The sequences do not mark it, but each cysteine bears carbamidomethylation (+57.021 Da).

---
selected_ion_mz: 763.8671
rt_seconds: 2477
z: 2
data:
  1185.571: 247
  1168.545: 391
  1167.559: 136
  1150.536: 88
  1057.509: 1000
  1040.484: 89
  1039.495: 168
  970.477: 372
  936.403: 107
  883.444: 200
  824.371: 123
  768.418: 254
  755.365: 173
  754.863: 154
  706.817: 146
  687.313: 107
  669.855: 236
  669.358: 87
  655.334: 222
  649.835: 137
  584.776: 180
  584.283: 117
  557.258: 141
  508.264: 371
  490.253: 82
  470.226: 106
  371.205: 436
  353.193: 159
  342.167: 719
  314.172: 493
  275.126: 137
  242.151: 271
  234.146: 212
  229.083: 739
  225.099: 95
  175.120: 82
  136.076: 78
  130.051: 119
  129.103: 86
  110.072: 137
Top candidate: [Acetyl]-GELQSSDLFHHSK (very strong, 99%)
Modified residues: acetylation on the N-terminus
Chemical formula: C66H99N19O23
Precursor error: +2.3 ppm
Intensity explained: 87%
Protein: Procollagen-lysine,2-oxoglutarate 5-dioxygenase 1 (PLOD1, Q02809)
Location: 464-476
Taxon: Homo sapiens
Residues whose order the peaks leave open: G1-E2, S12-K13
Ions assigned:
  110.072 imm. H
  129.103 y1-H2O
  225.099 internal HS
  229.083 b2
  234.146 y2
  242.151 internal LQ
  275.126 internal HH
  314.172 a3
  342.167 b3
  353.193 y3-H2O
  371.205 y3
  470.226 b4
  490.253 y4-H2O
  508.264 y4
  557.258 b5
  584.283 y10-H2O 2+
  584.776 y10-NH3 2+
  649.835 y11 2+
  655.334 y5
  754.863 prec-H2O 2+
  755.365 prec-H2O 2+ isotope
  768.418 y6
  883.444 y7
  970.477 y8
  1039.495 y9-H2O
  1040.484 y9-NH3
  1057.509 y9
  1167.559 y10-H2O
  1168.545 y10-NH3
  1185.571 y10

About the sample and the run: Source species: Homo sapiens. Enzymatic digestion was performed using trypsin. Fragmentation used: HCD.